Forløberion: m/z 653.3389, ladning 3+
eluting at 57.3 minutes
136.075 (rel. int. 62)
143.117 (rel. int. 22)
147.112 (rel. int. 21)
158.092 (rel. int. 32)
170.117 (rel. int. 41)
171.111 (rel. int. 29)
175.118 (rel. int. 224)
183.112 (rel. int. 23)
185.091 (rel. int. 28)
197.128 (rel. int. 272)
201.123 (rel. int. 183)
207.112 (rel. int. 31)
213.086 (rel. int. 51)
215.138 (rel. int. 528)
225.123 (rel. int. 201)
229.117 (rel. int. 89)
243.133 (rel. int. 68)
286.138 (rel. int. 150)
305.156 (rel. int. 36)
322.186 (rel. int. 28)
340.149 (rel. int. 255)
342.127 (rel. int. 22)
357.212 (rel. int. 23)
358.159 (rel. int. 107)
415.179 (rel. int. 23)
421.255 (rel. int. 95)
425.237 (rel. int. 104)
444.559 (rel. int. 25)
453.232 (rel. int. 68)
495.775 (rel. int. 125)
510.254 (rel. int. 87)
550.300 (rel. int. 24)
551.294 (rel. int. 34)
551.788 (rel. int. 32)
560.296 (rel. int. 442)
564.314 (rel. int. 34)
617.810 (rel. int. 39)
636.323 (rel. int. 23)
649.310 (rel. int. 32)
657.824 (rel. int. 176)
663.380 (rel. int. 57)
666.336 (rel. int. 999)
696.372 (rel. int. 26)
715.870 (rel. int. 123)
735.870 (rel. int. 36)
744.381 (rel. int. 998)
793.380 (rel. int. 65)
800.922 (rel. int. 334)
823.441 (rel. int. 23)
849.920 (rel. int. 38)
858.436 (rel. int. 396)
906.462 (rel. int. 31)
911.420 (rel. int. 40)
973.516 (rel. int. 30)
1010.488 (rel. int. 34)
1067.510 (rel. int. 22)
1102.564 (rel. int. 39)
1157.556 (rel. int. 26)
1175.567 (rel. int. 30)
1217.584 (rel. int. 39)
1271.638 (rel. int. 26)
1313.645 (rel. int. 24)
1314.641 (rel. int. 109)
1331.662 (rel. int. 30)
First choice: EIDIGVPDENGRLEVFR
Est. probability: 0.99
Elemental formula: C85H136N24O29 | Calculated monoisotopic mass: 1956.9905 Da | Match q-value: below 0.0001 | From protein: Cell division cycle protein 48 (hCdc48, B5Y3R0) | Residues: 363-379 | Protein's organism: Phaeodactylum tricornutum | Measured neutral mass: 1956.995 Da | Order taken from the database: E1-I2, N10-R12
Identified fragments: {"175.118": "y_1", "322.186": "y_2", "421.255": "y_3", "550.300": "y_4", "663.380": "y_5", "495.775": "y_8++", "560.296": "y_9++", "617.810": "y_10++", "1331.662": "y_11", "666.336": "y_11++", "715.870": "y_12++", "744.381": "y_13++", "800.922": "y_14++", "858.436": "y_15++", "243.133": "b_2", "358.159": "b_3", "158.092": "y_1-NH3", "305.156": "y_2-NH3", "973.516": "y_8-NH3", "1102.564": "y_9-NH3", "551.294": "y_9-H2O++", "551.788": "y_9-NH3++", "1217.584": "y_10-NH3", "1313.645": "y_11-H2O", "1314.641": "y_11-NH3", "657.824": "y_11-NH3++", "735.870": "y_13-NH3++", "849.920": "y_15-NH3++", "906.462": "y_16-NH3++", "225.123": "b_2-H2O", "340.149": "b_3-H2O", "453.232": "b_4-H2O", "510.254": "b_5-H2O", "215.138": "a_2", "143.117": "int(IG-CO)", "171.111": "int(IG)", "185.091": "int(PD-CO)", "197.128": "int(VP)", "201.123": "int(ID-CO)", "213.086": "int(PD)", "229.117": "int(ID)", "286.138": "int(DIG)", "342.127": "int(PDE)"}

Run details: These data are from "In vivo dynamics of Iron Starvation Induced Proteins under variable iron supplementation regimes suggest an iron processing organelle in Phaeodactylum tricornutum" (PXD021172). The sample was obtained from Phaeodactylum tricornutum. Cells grown in Mf medium, then 3 days iron-deficient ± 1 µM Ga(III)-DFCH; sonication with digitonin, acetone precipitation, trypsin digestion, ZipTip desalting; nanoLC C18 50 cm, 2 h gradient, Q Exactive Plus, HCD Top20 DDA. The sample: material: cells. The protease used was trypsin. The mass spectrometer was Q Exactive Plus.